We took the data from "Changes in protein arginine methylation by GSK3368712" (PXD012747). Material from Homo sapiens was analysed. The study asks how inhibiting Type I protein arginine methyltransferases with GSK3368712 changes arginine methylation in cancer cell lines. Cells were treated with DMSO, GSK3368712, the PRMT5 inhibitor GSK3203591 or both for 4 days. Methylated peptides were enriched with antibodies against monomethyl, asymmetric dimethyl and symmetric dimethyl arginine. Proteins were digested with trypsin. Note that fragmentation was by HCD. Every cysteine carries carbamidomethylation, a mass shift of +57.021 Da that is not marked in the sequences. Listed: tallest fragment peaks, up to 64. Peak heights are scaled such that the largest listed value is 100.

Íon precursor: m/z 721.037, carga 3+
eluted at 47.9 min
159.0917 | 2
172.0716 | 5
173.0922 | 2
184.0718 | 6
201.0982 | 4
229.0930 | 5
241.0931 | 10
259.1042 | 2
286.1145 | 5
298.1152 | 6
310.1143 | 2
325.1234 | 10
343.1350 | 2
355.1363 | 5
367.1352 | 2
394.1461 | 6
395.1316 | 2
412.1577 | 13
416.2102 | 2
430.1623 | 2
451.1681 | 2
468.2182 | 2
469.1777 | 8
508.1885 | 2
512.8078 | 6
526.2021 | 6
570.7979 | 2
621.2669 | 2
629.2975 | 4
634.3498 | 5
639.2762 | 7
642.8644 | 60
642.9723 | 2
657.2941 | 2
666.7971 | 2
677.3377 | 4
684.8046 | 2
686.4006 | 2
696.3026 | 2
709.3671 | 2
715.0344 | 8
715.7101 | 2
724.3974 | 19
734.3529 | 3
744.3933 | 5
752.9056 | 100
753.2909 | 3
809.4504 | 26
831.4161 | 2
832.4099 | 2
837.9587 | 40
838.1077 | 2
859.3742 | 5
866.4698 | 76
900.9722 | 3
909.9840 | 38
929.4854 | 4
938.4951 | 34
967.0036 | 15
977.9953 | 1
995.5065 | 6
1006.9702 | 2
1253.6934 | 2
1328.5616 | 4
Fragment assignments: 686.4006 y6 | 512.8078 y9(2+) | 642.8644 y11(2+) | 724.3974 y12(2+) | 752.9056 y13(2+) | 809.4504 y14(2+) | 837.9587 y15(2+) | 866.4698 y16(2+) | 909.9840 y17(2+) | 938.4951 y18(2+) | 967.0036 y19(2+) | 172.0716 b3 | 229.0930 b4 | 286.1145 b5 | 343.1350 b6 | 657.2941 b10 | 634.3498 y11-NH3(2+) | 744.3933 y13-NH3(2+) | 900.9722 y17-H2O(2+) | 929.4854 y18-H2O(2+) | 325.1234 b6-H2O | 412.1577 b7-H2O | 469.1777 b8-H2O | 526.2021 b9-H2O | 696.3026 b11-H2O | 859.3742 b12-H2O | 201.0982 a4 | 629.2975 a10 | 715.0344 precursor-H2O(3+) | 259.1042 internal GGGS
Peptide matches:
1) GGGGGGSGGIGYPYPR(+14.02)APVFPGR(+14.02) - high
Modifications: methylation on R16 and methylation on R23
Molecular formula: C98H145N29O27
Matched intensity: 84%
Backbone bonds with an ion: 12 of 22
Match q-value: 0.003
Neutral mass: 2160.089 Da
Residues the ladder does not order: P13-Y14, P15-A17, P18-R23